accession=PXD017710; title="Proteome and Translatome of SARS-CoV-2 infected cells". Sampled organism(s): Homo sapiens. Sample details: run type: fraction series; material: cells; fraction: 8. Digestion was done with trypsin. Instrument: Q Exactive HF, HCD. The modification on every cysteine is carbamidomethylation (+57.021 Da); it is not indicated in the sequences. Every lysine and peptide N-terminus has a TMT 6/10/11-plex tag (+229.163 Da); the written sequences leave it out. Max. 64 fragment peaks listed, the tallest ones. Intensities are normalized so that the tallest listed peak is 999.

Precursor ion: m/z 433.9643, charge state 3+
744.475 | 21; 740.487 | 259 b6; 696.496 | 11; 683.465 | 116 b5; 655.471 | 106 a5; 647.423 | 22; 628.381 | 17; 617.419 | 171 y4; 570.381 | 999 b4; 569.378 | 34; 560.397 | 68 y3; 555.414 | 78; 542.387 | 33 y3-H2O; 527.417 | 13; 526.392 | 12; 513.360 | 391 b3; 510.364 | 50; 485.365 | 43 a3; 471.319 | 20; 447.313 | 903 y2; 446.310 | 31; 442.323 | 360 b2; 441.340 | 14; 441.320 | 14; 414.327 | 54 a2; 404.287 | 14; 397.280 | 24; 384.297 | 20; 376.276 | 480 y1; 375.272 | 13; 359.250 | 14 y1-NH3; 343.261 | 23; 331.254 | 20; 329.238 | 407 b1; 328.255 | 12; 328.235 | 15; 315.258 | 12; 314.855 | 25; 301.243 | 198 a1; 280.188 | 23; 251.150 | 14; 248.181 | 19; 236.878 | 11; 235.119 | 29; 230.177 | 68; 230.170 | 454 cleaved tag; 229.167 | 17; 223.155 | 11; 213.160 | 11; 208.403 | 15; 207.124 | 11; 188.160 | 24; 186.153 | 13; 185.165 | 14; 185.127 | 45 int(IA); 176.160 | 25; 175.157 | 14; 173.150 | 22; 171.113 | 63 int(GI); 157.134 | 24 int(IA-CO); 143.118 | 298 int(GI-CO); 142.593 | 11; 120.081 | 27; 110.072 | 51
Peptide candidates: {"VIAGIGLAK": "near certain, 99%"}
PTMs: only the fixed ones; Molecular formula: C55[13C]8H112N12[15N]2O14; Monoisotopic mass: 1298.8692 Da; Error: +1.5 ppm; Backbone bonds with an ion: 8 of 8; Protein: Isoform 4 of E3 ubiquitin-protein ligase NEDD4 (NEDD4, P46934-4); Location: 25-33; Neutral mass: 1298.871 Da; Stretches of unproven order: none